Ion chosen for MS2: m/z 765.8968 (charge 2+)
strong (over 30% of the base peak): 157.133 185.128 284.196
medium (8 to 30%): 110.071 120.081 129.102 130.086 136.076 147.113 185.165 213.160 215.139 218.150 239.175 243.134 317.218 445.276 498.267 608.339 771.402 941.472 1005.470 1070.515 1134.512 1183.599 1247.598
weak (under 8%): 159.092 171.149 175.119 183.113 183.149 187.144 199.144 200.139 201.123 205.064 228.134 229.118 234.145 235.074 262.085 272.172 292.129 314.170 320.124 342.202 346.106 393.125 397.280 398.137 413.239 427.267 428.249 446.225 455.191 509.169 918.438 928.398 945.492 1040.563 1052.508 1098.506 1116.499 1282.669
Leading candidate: ALVLESM(+15.99)YYQVAK
Posterior probability: 0.99
PTMs: oxidation on M7 | Monoisotopic mass: 1529.7800 Da | Backbone bonds with an ion: 11 of 12 | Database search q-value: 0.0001 | Precursor neutral mass: 1529.779 Da
Assignments: y1-H2O at 129.10; y1-NH3 at 130.09; Y immonium at 136.08; y1 at 147.11; a2 at 157.13; b2 at 185.13; int LV-CO at 185.17; y2-H2O at 200.14; y2-NH3 at 201.12; int LV at 213.16; int LE-CO at 215.14; y2 at 218.15; int QV at 228.13; int SM(+15.99) at 235.07; int LE at 243.13; b3 at 284.20; int YQ at 292.13; y3 at 317.22; int VLE at 342.20; b4 at 397.28; int SM(+15.99)Y at 398.14; y4-H2O at 427.27; y4-NH3 at 428.25; y4 at 445.28; int YYQ at 455.19; y5 at 608.34; y6 at 771.40; y7 at 918.44; y8-CH4SO at 941.47; y8 at 1005.47; y9-CH4SO at 1070.52; y9-H2O at 1116.50; y9 at 1134.51; y10-CH4SO at 1183.60; y10 at 1247.60; y11-CH4SO at 1282.67

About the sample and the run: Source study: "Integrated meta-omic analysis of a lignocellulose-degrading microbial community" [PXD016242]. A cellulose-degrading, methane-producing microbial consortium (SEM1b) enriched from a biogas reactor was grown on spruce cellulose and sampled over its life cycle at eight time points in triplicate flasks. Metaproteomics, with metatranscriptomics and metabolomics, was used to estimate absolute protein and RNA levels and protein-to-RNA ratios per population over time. The sample: organism: SEM1b microbial consortium (Ruminiclostridium thermocellum, Coprothermobacter proteolyticus, Methanothermobacter thermautotrophicus and others); material: cells from culture; medium: spruce cellulose medium; time: 13 h. Digestion enzyme: trypsin. MS/MS on Q Exactive, fragmentation by HCD.